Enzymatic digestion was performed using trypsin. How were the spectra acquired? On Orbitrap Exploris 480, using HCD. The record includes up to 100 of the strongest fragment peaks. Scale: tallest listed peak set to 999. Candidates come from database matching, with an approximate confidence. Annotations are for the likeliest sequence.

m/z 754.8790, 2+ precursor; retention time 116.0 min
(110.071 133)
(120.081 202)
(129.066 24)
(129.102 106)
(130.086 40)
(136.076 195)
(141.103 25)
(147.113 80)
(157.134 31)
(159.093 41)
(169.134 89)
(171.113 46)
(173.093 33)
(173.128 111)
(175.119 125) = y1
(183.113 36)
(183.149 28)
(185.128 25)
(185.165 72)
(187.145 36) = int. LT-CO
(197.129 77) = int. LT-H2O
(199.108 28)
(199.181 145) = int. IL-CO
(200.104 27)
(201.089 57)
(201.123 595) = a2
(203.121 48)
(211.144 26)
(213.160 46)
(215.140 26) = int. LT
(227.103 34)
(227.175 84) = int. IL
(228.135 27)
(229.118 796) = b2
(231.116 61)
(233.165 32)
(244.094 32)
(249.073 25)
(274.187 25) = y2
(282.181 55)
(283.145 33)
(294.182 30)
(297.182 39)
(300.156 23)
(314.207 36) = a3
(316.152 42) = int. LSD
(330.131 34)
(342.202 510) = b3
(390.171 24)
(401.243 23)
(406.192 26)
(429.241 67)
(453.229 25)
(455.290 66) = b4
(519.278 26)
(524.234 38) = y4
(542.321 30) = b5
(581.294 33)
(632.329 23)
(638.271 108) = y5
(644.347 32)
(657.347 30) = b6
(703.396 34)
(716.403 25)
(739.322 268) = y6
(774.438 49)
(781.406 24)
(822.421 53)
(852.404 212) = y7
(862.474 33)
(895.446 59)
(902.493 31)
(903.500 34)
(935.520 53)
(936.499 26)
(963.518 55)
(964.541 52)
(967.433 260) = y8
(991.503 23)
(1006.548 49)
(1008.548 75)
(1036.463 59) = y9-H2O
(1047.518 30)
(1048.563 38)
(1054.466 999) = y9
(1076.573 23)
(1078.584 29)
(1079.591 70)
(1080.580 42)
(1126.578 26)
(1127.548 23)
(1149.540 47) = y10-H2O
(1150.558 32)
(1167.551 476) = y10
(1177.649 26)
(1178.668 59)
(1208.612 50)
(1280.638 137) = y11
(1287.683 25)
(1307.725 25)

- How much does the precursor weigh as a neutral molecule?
  Evaluating 2 × (m/z − 1.00728) gives 1507.743 Da.

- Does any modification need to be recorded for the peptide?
  Yes, methylthio (MMTS) blocking on C10.

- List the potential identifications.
  DILLSDLTNC[Methylthio]TVR (high)

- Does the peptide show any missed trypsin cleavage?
  It has none.

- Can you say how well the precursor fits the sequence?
  The m/z calculates to 754.8760, so the error is +4.0 ppm.

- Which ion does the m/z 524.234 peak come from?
  mz=524.234; ion=y4; description=the last 4 residues (CTVR), charge 1+

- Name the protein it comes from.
  Tubulin-specific chaperone C (Tbcc, M0R7S2), residues 199 to 211.